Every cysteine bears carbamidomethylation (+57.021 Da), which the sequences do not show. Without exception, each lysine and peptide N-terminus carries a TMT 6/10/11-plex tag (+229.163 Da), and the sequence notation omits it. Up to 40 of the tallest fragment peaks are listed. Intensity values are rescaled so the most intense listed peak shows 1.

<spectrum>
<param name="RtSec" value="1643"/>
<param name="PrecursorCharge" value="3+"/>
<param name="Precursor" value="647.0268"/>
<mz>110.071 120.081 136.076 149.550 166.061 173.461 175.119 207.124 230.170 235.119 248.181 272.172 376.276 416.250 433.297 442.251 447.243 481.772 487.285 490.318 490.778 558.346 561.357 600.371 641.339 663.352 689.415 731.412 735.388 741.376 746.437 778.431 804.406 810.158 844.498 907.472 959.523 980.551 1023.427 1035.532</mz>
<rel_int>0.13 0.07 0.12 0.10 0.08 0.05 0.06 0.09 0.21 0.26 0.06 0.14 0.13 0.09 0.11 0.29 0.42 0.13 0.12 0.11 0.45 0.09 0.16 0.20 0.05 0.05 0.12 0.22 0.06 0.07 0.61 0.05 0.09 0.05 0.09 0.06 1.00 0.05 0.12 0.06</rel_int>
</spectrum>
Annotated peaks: 376.276 -> y1, 490.318 -> y2, 561.357 -> y3, 689.415 -> y4, 746.437 -> y5, 442.251 -> y6++, 980.551 -> y7, 490.778 -> y7++, 416.250 -> b1, 487.285 -> b2, 600.371 -> b3, 731.412 -> b4, 844.498 -> b5, 959.523 -> b6, 207.124 -> int(PH-CO), 235.119 -> int(PH), 110.071 -> imm(H), 230.170 -> intact tag
Assignment: WALMIDPHGQANK - almost certain
Modifications: only the fixed ones
Monoisotopic mass: 1938.0551 Da
Error: +1.8 ppm
Share of listed intensity explained: 67%
Backbone bonds with an ion: 12 of 12
Source protein: Dynein axonemal heavy chain 3 (DNAH3, Q8TD57)
Protein's organism: Homo sapiens
Neutral mass: 1938.059 Da

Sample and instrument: Organism: Homo sapiens. Digested with trypsin. Instrument used: Orbitrap Fusion. Fragmentation used: HCD.